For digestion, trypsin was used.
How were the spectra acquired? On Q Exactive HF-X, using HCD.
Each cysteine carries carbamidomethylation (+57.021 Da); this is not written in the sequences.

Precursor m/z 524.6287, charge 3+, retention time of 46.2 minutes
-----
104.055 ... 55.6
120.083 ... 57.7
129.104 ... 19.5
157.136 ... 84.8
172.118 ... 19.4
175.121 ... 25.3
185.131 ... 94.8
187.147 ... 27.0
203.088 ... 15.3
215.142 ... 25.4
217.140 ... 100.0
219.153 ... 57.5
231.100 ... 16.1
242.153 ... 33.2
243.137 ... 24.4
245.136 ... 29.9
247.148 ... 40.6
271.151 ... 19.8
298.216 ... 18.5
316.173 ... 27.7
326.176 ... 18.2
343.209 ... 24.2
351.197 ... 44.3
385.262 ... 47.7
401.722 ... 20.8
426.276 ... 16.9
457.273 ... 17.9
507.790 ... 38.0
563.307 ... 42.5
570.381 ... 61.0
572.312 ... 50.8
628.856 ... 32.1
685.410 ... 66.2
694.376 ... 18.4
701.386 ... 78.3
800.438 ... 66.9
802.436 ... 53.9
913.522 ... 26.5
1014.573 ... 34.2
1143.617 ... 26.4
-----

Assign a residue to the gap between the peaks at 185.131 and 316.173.
It works out to 131.042, which fits methionine (M) (residue mass 131.040).

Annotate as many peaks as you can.
175.121 is y1, 385.262 is y3, 570.381 is y5, 685.410 is y6, 343.209 is y6 2+, 800.438 is y7, 913.522 is y8, 1014.573 is y9, 507.790 is y9 2+, 1143.617 is y10, 572.312 is y10 2+, 628.856 is y11 2+, 694.376 is y12 2+, 185.131 is b2, 316.173 is b3, 563.307 is y10-H2O 2+, 157.136 is a2, 187.147 is int(TL-CO), 203.088 is int(AM), 215.142 is int(TL), 217.140 is int(MI-CO), 231.100 is int(ET), 243.137 is int(IE), 245.136 is int(MI), 457.273 is int(IETL), 104.055 is Imm-M

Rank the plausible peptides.
1) LAMIETLDN(deam)GKPIR [firm]

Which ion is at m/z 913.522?
The identity of the m/z 913.522 peak is y8: the last 8 residues (LDNGKPIR), charge 1+.

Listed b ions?
b2 and b3.

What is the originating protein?
Putative aldehyde dehydrogenase AldA (BTBSAS_90104, A0A1D2JTI4, Brochothrix thermosphacta), residues 88 to 101.

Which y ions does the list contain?
y1, y3, y5, y6, y7, y8, y9, y10, y11 and y12.